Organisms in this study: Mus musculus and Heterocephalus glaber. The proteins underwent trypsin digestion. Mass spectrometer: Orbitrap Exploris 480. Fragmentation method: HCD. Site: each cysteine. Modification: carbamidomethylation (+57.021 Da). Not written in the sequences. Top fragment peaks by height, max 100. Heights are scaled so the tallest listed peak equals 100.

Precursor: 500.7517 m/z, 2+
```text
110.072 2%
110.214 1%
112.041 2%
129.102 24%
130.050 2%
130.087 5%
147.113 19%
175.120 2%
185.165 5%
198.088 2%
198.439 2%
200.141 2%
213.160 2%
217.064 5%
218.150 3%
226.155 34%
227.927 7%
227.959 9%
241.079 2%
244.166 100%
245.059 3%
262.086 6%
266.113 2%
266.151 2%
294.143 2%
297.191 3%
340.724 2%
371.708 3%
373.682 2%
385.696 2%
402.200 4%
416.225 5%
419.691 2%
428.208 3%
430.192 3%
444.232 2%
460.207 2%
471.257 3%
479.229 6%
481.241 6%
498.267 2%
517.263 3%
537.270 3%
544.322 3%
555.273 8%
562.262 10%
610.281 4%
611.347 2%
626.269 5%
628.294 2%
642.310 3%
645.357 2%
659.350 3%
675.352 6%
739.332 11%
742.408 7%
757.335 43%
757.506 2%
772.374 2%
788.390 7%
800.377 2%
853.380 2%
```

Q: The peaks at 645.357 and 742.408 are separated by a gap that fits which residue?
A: The gap is 97.051, which matches proline (P), residue mass 97.053.

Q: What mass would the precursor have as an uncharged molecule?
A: Mass (neutral) 999.489 Da, computed as (m/z − 1.00728) × 2.

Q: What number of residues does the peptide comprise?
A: The peptide has 9 residues.

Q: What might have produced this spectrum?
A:
1) (ac)-SEPKASDPK (99%)

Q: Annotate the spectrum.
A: y1 (147.113), y2 (244.166), y5 (517.263), y6 (645.357), y7 (742.408), y7²⁺ (371.708), b1 (130.050), b5 (555.273), b6 (642.310), b7 (757.335), y1-H2O (129.102), y1-NH3 (130.087), y2-H2O (226.155), b2-H2O (241.079), b5-H2O (537.270), b7-H2O (739.332), internal KA (200.141), internal PKA (297.191), internal KASD (402.200)

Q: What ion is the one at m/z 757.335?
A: The peak at m/z 757.335 is the ion b7, which here means the first 7 residues (SEPKASD), charge 1+.

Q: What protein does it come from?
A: Serine/threonine-protein phosphatase (PPP3CA, A0A0P6JIW3, Heterocephalus glaber), residues 2 to 10.